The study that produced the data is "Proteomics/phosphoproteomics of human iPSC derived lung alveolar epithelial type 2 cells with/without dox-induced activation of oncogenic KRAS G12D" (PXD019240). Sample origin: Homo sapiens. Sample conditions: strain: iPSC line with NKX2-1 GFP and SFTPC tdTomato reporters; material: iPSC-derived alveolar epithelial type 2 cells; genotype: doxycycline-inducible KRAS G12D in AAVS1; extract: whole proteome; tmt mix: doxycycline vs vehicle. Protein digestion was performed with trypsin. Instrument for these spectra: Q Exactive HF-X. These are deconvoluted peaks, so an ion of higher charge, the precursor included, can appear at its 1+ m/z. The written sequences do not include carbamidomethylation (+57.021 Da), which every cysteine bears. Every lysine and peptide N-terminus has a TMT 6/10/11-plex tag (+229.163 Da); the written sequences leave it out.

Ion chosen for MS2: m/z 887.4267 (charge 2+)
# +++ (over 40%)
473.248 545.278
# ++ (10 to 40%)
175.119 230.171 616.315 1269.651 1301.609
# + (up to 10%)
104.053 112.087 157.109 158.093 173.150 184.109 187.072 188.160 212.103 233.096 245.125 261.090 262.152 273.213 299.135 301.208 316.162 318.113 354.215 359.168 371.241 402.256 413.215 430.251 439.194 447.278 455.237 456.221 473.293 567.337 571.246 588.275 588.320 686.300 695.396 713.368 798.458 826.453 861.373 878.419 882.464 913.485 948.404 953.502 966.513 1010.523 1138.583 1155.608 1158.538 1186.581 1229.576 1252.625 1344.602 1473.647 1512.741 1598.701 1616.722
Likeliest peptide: AEDAPLSSGEDPNSR - 0.99
Mods: only the fixed ones; Chemical formula: C69[13C]4H117N20[15N]O30; Theoretical neutral mass: 1772.8380 Da; Bonds covered: 11 of 14; Source protein: Specifically androgen-regulated gene protein (SARG, Q9BW04); Location: 275-289; Residues the ladder does not order: S8-E10, P12-N13
Interpreted peaks:
ion	m/z
y4	473.248
b3	545.278
cleaved tag	230.171
b4	616.315
y1	175.119
b11	1301.609
y4-NH3	456.221
y12	1229.576
b1	301.208
b2	430.251
int(PN)	212.103
y11	1158.538
a1	273.213
b6	826.453
b5	713.368
a2	402.256
y3-NH3	359.168
int(PNS)	299.135
y4-H2O	455.237
b7	913.485
imm(R-NH3)	112.087
y2	262.152
y5	588.275
y1-NH3	158.093
b10	1186.581
a4	588.320
a6	798.458
parent-H2O 2+	878.419
y9	948.404
y13	1344.602
int(DA)	187.072
y2-NH3	245.125
y8	861.373
y14	1473.647
y5-NH3	571.246
int(PN-CO)	184.109
y1-H2O	157.109